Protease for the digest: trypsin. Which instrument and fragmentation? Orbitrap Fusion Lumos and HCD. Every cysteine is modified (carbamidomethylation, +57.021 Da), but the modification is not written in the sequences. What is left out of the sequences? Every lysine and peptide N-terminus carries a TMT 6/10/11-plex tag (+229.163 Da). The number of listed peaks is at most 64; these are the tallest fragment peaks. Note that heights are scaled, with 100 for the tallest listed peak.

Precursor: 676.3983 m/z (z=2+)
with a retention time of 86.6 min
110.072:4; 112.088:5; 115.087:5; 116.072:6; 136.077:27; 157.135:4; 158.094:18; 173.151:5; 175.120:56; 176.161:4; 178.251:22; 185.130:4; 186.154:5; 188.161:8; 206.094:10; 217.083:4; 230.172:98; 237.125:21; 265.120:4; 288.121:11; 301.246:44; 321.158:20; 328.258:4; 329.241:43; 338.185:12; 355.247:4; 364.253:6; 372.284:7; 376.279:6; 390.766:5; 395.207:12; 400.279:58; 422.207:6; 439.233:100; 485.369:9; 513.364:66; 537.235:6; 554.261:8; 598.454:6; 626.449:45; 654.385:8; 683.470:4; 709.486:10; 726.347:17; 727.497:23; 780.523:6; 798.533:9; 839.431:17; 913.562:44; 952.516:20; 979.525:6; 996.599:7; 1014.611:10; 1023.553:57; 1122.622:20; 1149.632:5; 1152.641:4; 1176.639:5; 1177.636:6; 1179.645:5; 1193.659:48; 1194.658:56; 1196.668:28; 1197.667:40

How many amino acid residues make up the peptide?
The peptide has 10 residues.

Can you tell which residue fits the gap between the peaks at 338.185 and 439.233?
Gap: 101.048 | Match: threonine (T) | Residue mass: 101.048

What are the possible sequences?
1) VALITADTYR, 0.99

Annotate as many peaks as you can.
112.088 -> immonium R-17; 136.077 -> immonium Y; 157.135 -> internal AL-28; 158.094 -> y1-17; 175.120 -> y1; 185.130 -> internal AL; 217.083 -> internal DT; 230.172 -> intact tag; 237.125 -> internal TY-28; 265.120 -> internal TY; 288.121 -> internal TAD; 301.246 -> a1; 321.158 -> y2-17; 329.241 -> b1; 338.185 -> y2; 372.284 -> a2; 400.279 -> b2; 422.207 -> y3-17; 439.233 -> y3; 485.369 -> a3; 513.364 -> b3; 537.235 -> y4-17; 554.261 -> y4; 598.454 -> a4; 626.449 -> b4; 709.486 -> b5-18; 726.347 -> y6; 727.497 -> b5; 780.523 -> b6-18; 798.533 -> b6; 839.431 -> y7; 913.562 -> b7; 952.516 -> y8; 996.599 -> b8-18; 1014.611 -> b8; 1023.553 -> y9

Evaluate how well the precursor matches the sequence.
The calculated m/z comes out at 676.3928, for an error of +8.2 ppm.

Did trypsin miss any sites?
No missed sites.